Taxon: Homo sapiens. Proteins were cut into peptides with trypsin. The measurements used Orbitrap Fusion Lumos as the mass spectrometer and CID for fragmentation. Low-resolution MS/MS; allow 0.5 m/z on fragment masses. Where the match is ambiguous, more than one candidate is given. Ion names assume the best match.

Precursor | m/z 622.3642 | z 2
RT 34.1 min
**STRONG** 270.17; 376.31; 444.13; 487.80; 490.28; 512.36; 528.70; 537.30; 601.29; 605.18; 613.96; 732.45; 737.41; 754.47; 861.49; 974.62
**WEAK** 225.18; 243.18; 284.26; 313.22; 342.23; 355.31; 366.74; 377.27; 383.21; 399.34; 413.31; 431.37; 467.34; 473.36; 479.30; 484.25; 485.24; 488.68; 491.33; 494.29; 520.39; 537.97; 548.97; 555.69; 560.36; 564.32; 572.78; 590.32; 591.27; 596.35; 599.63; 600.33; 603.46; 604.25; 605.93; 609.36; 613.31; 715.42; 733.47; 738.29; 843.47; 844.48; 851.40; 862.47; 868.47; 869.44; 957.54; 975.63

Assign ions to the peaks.
270.17 [b3] | 355.31 [a4] | 366.74 [y4 2+] | 376.31 [y1] | 377.27 [y1 M+1] | 383.21 [b4] | 431.37 [y5 2+] | 473.36 [y2-NH3] | 487.80 [y6 2+] | 490.28 [y2] | 491.33 [y2 M+1] | 494.29 [b5-H2O] | 512.36 [b5] | 537.30 [y7 2+] | 572.78 [y8 2+] | 600.33 [y3-H2O] | 609.36 [b6-NH3] | 613.31 [precursor-H2O 2+] | 715.42 [y4-NH3] | 732.45 [y4] | 733.47 [y4 M+1] | 737.41 [b7-NH3] | 738.29 [b7-NH3 M+1] | 754.47 [b7] | 843.47 [y5-H2O] | 844.48 [y5-NH3] | 851.40 [b8-NH3] | 861.49 [y5] | 862.47 [y5 M+1] | 868.47 [b8] | 869.44 [b8 M+1] | 957.54 [y6-NH3] | 974.62 [y6] | 975.63 [y6 M+1]

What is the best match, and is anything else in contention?
VAVLENQNK(tmt), 99%

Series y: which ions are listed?
y1, y2, y4, y5, y6, y7 and y8.

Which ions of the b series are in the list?
b3, b4, b5, b7 and b8.

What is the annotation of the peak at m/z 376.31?
The ion observed at m/z 376.31 is y1. It represents the last residue (K), charge 1+.

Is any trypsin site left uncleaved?
It has none.